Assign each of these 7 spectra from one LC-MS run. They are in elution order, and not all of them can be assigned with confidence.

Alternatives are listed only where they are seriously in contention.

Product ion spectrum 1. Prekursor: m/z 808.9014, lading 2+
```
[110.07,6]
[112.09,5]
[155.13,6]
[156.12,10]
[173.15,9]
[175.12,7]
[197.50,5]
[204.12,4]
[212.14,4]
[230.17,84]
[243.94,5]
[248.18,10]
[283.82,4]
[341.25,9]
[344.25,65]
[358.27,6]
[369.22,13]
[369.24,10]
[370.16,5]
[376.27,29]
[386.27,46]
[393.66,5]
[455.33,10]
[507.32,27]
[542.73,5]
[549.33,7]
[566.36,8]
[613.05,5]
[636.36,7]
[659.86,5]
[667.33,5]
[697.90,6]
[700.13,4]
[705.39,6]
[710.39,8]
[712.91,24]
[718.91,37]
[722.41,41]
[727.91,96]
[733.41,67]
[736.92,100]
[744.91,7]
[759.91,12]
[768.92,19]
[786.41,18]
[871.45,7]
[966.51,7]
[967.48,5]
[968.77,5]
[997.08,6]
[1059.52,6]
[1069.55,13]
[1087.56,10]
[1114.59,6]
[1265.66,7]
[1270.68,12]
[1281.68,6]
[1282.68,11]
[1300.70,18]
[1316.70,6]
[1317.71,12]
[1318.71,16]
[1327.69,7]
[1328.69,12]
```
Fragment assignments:
| m/z | ion |
|---|---|
| 112.09 | immonium R-NH3 |
| 230.17 | tag ion |
| 358.27 | a1+ |
| 376.27 | y1+ |
| 386.27 | b1+ |
| 455.33 | a2+ |
| 507.32 | y2+ |
| 566.36 | b3-CH4SO+ |
| 636.36 | y3+ |
| 733.41 | y4+ |
| 759.91 | precursor-H3PO4++ |
| 786.41 | b5-H3PO4+ |
Shortlist: {"[TMT6plex]-RPM[Oxidation]SS[Phospho]PEMK[TMT6plex]": "medium", "[TMT6plex]-RPM[Oxidation]S[Phospho]SPEMK[TMT6plex]": "very low"}
The fragments leave the site open.

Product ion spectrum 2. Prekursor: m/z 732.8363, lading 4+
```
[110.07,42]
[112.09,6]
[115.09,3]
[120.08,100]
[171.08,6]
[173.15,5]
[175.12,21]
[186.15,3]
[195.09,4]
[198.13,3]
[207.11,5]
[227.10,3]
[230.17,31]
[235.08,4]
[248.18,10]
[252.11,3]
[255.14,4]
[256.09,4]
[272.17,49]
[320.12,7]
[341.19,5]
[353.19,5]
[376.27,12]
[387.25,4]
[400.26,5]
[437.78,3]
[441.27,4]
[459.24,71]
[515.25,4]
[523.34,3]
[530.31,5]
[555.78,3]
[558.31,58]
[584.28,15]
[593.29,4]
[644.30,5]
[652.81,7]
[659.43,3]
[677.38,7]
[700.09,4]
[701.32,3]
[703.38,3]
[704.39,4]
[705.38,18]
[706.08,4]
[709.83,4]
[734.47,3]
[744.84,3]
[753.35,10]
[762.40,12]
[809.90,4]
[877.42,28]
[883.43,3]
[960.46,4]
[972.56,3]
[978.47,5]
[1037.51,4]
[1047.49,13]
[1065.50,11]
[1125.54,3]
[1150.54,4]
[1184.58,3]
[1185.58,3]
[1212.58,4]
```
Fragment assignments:
| m/z | ion |
|---|---|
| 110.07 | immonium H |
| 112.09 | immonium R-NH3 |
| 120.08 | immonium F |
| 175.12 | y1+ |
| 195.09 | internal HG |
| 230.17 | tag ion |
| 252.11 | internal NH |
| 255.14 | y2-NH3+ |
| 272.17 | y2+ |
| 320.12 | internal FGD |
| 341.19 | y3-H3PO4+ |
| 459.24 | b3+ |
| 530.31 | a4+ |
| 555.78 | y11-H3PO4++ |
| 558.31 | b4+ |
| 584.28 | y12-H3PO4++ |
| 652.81 | y13-H3PO4++ |
| 677.38 | a5+ |
| 705.38 | b5+ |
| 709.83 | y14-H3PO4++ |
| 753.35 | y15-H3PO4++ |
| 762.40 | b6+ |
| 809.90 | y16-H3PO4++ |
| 877.42 | b7+ |
| 883.43 | y17-H3PO4++ |
| 960.46 | b8-H2O+ |
| 978.47 | b8+ |
| 1037.51 | a9+ |
| 1047.49 | b9-H2O+ |
| 1065.50 | b9+ |
| 1184.58 | a10+ |
| 1185.58 | a10+ M+1 |
| 1212.58 | b10+ |
Shortlist: {"[TMT6plex]-GGDVFGDTSFLSNHGGSSGSTHRS[Phospho]PR": "fairly high"}

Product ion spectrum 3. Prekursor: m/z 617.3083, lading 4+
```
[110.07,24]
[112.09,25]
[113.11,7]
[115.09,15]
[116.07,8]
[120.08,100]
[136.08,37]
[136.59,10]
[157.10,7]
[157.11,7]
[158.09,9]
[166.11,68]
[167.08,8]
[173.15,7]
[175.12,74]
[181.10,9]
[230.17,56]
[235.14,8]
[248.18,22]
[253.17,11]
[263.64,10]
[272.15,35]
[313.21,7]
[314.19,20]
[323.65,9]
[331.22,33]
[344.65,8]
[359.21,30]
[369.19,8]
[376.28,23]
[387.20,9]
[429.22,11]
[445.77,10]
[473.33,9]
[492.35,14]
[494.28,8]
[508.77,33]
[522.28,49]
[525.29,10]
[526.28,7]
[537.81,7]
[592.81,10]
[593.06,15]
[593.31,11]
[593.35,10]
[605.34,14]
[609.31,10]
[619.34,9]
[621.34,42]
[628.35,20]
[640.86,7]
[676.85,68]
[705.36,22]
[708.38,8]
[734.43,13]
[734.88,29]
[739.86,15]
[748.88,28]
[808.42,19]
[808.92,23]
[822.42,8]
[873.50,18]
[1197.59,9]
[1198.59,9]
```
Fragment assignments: none
Shortlist: unknown

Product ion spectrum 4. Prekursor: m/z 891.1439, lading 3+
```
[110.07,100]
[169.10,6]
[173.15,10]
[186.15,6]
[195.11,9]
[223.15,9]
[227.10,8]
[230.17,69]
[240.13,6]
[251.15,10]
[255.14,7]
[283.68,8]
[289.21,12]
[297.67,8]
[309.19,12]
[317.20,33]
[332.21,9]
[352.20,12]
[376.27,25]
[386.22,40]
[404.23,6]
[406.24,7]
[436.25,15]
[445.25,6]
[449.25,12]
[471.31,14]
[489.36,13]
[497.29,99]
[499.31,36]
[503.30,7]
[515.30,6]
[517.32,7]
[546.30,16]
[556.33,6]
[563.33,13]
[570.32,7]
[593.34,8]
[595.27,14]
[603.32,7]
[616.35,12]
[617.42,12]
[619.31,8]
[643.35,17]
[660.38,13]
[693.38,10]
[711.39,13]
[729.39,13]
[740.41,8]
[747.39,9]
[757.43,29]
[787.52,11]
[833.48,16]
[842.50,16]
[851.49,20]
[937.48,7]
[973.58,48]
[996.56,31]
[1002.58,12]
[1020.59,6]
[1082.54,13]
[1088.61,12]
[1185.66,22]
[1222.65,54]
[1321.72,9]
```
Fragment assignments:
| m/z | ion |
|---|---|
| 110.07 | immonium H |
| 169.10 | internal PA |
| 195.11 | internal PP |
| 223.15 | internal LH-CO |
| 227.10 | internal PE |
| 230.17 | tag ion |
| 240.13 | internal PAA |
| 251.15 | internal LH |
| 255.14 | y2-NH3+ |
| 289.21 | a1+ |
| 317.20 | b1+ |
| 352.20 | y3-NH3+ |
| 449.25 | y4-NH3+ |
| 497.29 | b3-H3PO4+ |
| 546.30 | y5-NH3+ |
| 563.33 | y5+ |
| 570.32 | b9-H3PO4++ |
| 595.27 | b3+ |
| 603.32 | y12-NH3++ |
| 619.31 | b9++ |
| 643.35 | y6-NH3+ |
| 660.38 | y6+ |
| 740.41 | y7-NH3+ |
| 757.43 | y7+ |
| 996.56 | y10+ |
| 1002.58 | b8-H3PO4+ |
| 1082.54 | b8-H2O+ |
| 1222.65 | y12+ |
| 1321.72 | y13+ |
Shortlist: {"[TMT6plex]-SPT[Phospho]PPPTLHLVPEPAAPPPPPPR": "fairly high"}

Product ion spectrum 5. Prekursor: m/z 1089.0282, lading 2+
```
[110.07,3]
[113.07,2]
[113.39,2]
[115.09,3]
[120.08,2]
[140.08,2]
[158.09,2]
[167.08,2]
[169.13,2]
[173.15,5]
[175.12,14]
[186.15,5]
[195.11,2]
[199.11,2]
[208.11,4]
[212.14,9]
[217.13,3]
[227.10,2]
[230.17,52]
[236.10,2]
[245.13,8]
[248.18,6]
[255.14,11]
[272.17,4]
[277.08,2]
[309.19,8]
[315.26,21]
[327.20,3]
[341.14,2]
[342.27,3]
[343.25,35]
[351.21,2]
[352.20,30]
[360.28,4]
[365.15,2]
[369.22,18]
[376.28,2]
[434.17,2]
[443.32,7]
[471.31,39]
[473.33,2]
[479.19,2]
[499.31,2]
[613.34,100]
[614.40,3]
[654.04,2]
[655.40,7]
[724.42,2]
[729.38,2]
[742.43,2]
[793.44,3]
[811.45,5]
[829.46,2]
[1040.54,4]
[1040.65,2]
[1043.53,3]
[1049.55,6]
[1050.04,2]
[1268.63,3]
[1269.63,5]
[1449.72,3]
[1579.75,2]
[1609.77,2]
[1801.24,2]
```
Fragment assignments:
| m/z | ion |
|---|---|
| 120.08 | immonium F |
| 158.09 | y1-NH3+ |
| 175.12 | y1+ |
| 195.11 | internal PP |
| 199.11 | internal PE-CO |
| 217.13 | internal PF-CO |
| 227.10 | internal PE |
| 230.17 | tag ion |
| 245.13 | internal PF |
| 255.14 | y2-NH3+ |
| 272.17 | y2+ |
| 315.26 | a1+ |
| 341.14 | internal PEN |
| 343.25 | b1+ |
| 351.21 | y3-H2O+ |
| 352.20 | y3-NH3+ |
| 369.22 | y3+ |
| 443.32 | a2+ |
| 471.31 | b2+ |
| 613.34 | y5+ |
| 655.40 | b4+ |
| 724.42 | b5-H2O+ |
| 742.43 | b5+ |
| 811.45 | b6-H3PO4+ |
| 1268.63 | y11+ |
| 1269.63 | y11+ M+1 |
Shortlist: {"[TMT6plex]-LQPSSS[Phospho]PENSLDPFPPR": "fairly high", "[TMT6plex]-LQPSSSPENS[Phospho]LDPFPPR": "very low"}
The fragments leave the site open.

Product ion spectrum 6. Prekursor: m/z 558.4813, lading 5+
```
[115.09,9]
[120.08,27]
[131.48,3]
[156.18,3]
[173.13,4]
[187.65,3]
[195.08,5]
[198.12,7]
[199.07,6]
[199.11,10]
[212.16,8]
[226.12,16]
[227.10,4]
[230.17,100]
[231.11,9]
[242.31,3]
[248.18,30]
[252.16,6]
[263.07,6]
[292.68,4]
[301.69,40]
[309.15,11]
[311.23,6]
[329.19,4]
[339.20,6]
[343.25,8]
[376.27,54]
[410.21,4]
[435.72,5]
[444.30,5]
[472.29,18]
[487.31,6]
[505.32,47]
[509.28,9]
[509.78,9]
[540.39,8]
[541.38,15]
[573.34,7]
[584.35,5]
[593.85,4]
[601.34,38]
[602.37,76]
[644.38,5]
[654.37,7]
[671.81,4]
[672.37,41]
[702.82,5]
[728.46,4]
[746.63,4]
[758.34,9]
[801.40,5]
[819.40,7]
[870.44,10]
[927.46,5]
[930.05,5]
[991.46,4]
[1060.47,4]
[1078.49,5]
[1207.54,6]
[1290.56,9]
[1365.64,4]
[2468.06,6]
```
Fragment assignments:
| m/z | ion |
|---|---|
| 120.08 | immonium F |
| 198.12 | internal PQ-CO |
| 199.11 | internal PE-CO |
| 226.12 | internal PQ |
| 227.10 | internal PE |
| 230.17 | tag ion |
| 263.07 | internal M[Oxidation]D |
| 292.68 | y3-H2O++ |
| 301.69 | y3++ |
| 339.20 | internal PQL |
| 343.25 | b1+ |
| 376.27 | y1+ |
| 444.30 | a2+ |
| 472.29 | b2+ |
| 487.31 | y2-H2O+ |
| 505.32 | y2+ |
| 573.34 | a3+ |
| 584.35 | y3-H2O+ |
| 601.34 | b3+ |
| 602.37 | y3+ |
| 644.38 | a4+ |
| 654.37 | b4-H2O+ |
| 672.37 | b4+ |
| 801.40 | b5-H2O+ |
| 819.40 | b5+ |
| 870.44 | b6-CH4SO+ |
| 927.46 | b7-CH4SO+ |
| 991.46 | b7+ |
| 1060.47 | b8-H2O+ |
| 1078.49 | b8+ |
| 1207.54 | b9+ |
| 1290.56 | b10-H3PO4+ |
Shortlist: {"[TMT6plex]-IEEAM[Oxidation]DGSET[Phospho]PQLFTVLPEK[TMT6plex]": "fairly high", "[TMT6plex]-IEEAM[Oxidation]DGSETPQLFT[Phospho]VLPEK[TMT6plex]": "very low"}
The fragments leave the site open.

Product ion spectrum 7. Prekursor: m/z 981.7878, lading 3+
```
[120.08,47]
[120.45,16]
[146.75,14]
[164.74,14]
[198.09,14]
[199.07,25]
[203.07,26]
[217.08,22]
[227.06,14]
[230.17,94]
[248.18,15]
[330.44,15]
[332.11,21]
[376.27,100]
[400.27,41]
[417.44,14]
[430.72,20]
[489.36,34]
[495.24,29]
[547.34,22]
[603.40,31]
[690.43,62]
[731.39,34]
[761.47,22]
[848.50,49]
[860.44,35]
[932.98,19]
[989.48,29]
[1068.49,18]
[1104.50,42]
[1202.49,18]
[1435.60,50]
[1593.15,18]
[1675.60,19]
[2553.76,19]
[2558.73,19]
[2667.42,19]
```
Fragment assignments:
| m/z | ion |
|---|---|
| 120.08 | immonium F |
| 199.07 | internal SE-H2O |
| 203.07 | internal DS |
| 217.08 | internal SE |
| 230.17 | tag ion |
| 332.11 | internal EDS |
| 376.27 | y1+ |
| 400.27 | b2+ |
| 489.36 | y2+ |
| 547.34 | b3+ |
| 603.40 | y3+ |
| 690.43 | y4+ |
| 731.39 | b5-H3PO4+ |
| 761.47 | y5+ |
| 848.50 | y6+ |
| 860.44 | b6-H3PO4+ |
| 989.48 | b7-H3PO4+ |
| 1104.50 | b8-H3PO4+ |
| 1202.49 | b8+ |
| 1435.60 | b11-H3PO4+ |
Shortlist: {"[TMT6plex]-GLFS[Phospho]DEEDSEDLFSSQSASNLK[TMT6plex]": "high"}

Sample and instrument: This sample is of Homo sapiens origin. Phosphoproteomics of three human biliary tract cancer cell lines treated briefly with the LAT1 inhibitor JPH203 versus untreated controls. Cells were treated for 15 or 30 minutes to find immediate phosphorylation signaling changes. The sample: material: biliary tract cancer cells; strain: KKU-100; time: 15 min; extract: Fe(III)-IMAC phosphopeptide enrichment. The peptides result from digestion with trypsin. For these measurements the instrument was Q Exactive.